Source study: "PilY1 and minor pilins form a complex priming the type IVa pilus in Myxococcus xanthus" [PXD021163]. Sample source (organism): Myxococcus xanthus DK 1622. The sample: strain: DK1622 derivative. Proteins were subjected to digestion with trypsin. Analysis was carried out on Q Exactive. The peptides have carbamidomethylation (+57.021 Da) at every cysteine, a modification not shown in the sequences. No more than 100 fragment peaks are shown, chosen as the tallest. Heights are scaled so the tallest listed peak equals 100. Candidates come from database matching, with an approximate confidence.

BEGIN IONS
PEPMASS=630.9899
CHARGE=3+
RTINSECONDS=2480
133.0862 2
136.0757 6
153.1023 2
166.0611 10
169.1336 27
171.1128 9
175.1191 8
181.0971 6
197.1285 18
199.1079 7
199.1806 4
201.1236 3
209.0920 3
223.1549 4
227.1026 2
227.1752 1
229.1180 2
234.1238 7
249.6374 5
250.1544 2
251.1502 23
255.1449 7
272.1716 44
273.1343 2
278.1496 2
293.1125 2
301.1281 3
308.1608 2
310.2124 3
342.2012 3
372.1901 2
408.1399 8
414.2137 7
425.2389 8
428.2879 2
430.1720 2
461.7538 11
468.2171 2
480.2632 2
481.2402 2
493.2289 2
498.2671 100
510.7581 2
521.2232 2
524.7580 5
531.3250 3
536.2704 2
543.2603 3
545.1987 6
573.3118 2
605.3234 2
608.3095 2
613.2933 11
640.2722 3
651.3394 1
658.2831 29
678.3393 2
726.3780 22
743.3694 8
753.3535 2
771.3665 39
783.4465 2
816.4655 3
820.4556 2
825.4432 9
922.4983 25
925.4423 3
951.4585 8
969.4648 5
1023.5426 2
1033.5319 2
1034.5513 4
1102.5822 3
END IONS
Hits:
#1 IHYEDIPTPVLDPEPR 0.99
Mods: none; Chemical formula: C86H131N21O27; Calculated mass: 1889.9523 Da; Mass error: -2.4 ppm; Cleavages seen: 13 of 15; Precursor neutral mass: 1889.948 Da; Order taken from the database: I1-H2, P13-E14
Peak annotations:
136.0757  immonium Y
169.1336  int. PV-CO
171.1128  int. PT-CO
175.1191  y1
181.0971  int. PT-H2O
197.1285  int. PV
199.1079  int. PT
201.1236  int. DI-CO
209.0920  int. PE-H2O
223.1549  a2
227.1026  int. PE
229.1180  int. DI
249.6374  y4++
251.1502  b2
255.1449  y2-NH3
272.1716  y2
273.1343  int. HY-CO
293.1125  int. YE
301.1281  int. HY
310.2124  int. PVL
408.1399  int. YED
414.2137  b3
425.2389  int. PVLD
430.1720  int. HYE
461.7538  y8++
481.2402  y4-NH3
498.2671  y4
521.2232  int. YEDI
524.7580  b9-H2O++
543.2603  b4
545.1987  int. HYED
613.2933  y5
640.2722  b5-H2O
651.3394  int. PVLDPE
658.2831  b5
726.3780  y6
743.3694  a6
753.3535  b6-H2O
771.3665  b6
825.4432  y7
922.4983  y8
951.4585  b8-H2O
969.4648  b8
1023.5426  y9
1102.5822  y10-H2O